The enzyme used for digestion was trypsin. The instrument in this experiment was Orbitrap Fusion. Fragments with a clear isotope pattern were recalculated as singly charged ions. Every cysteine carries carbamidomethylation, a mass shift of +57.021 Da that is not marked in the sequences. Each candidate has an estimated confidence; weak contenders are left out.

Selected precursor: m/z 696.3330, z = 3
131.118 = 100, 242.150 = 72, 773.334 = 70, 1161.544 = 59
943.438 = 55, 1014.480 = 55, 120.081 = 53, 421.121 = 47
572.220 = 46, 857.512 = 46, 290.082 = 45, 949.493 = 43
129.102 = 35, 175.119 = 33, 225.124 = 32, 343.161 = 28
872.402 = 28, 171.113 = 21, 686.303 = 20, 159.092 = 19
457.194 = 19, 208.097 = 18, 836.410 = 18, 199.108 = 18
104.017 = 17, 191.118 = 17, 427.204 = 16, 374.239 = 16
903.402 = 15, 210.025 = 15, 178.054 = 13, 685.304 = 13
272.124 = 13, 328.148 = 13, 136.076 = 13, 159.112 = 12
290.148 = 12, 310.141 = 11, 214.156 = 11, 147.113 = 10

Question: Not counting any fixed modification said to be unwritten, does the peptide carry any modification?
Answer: No, none.

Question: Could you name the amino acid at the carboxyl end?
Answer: The residue is arginine (R).

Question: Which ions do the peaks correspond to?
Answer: 175.119 -> y1 +R, 290.148 -> y2 +D, 427.204 -> y3 +H, 686.303 -> y5 +CV, 773.334 -> y6 +S, 872.402 -> y7 +V, 943.438 -> y8 +A, 1014.480 -> y9 +A, 1161.544 -> y10 +F, 242.150 -> b2 +LQ, 225.124 -> b2-NH3, 214.156 -> a2, 171.113 -> int(AV), 199.108 -> int(PT), 310.141 -> int(PTE-H2O), 328.148 -> int(PTE), 457.194 -> int(PTEE), 572.220 -> int(PTEED), 685.304 -> int(PTEEDI), 120.081 -> immonium F

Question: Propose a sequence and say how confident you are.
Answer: LQPTEEDIFAAVSCVHDR, almost certain, 99%

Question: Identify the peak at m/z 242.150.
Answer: The peak at m/z 242.150 is the ion b2, which here means the first 2 residues (LQ), charge 1+.

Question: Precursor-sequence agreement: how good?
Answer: The calculated value is m/z 696.3336, and the resulting error is -0.9 ppm.

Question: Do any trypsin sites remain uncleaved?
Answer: It has none.

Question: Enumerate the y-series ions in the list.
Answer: y1, y2, y3, y5, y6, y7, y8, y9 and y10.